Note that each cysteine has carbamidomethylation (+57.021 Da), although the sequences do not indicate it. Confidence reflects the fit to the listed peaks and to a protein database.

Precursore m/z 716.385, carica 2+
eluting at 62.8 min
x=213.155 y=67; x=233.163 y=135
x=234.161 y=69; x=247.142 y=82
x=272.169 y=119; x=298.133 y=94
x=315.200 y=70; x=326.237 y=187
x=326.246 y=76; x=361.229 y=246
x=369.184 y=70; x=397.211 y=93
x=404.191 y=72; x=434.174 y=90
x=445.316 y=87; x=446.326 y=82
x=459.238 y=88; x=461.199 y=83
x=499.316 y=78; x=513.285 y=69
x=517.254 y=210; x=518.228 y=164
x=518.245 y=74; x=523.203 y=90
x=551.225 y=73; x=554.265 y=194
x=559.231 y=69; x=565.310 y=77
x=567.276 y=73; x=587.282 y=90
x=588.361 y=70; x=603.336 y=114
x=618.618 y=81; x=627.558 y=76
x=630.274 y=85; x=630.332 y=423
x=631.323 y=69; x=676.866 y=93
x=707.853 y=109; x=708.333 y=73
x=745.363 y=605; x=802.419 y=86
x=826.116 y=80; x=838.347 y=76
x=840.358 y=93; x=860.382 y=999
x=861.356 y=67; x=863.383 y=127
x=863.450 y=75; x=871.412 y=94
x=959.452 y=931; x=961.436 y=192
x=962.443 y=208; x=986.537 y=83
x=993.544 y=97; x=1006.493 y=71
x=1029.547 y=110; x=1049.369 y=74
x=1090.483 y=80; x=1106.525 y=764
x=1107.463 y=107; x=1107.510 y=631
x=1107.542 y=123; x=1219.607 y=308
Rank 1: IVIFVDDLNMPR
Reliability: 90%
Other possibilities: n/a
Modified residues: none | Chemical formula: C65H106N16O18S | Calculated mass: 1430.7592 Da | Cleavages seen: 9 of 11 | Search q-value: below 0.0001 | Precursor neutral mass: 1430.755 Da | Stretches of unproven order: I1-V2, P11-R12
Assignments: [(860.382, "y7"), (959.452, "y8"), (1106.525, "y9"), (745.363, "y6"), (630.332, "y5"), (1219.607, "y10"), (517.254, "y4"), (272.169, "y2"), (1029.547, "b9"), (707.853, "p-NH3 2+"), (802.419, "b7"), (247.142, "internal-FV"), (326.246, "b3"), (213.155, "b2")]

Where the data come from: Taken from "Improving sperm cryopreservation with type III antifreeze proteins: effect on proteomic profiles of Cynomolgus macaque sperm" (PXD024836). Experimental condition: organism: Macaca fascicularis; material: sperm. Digestion was done with trypsin. Instrument of acquisition: timsTOF Pro.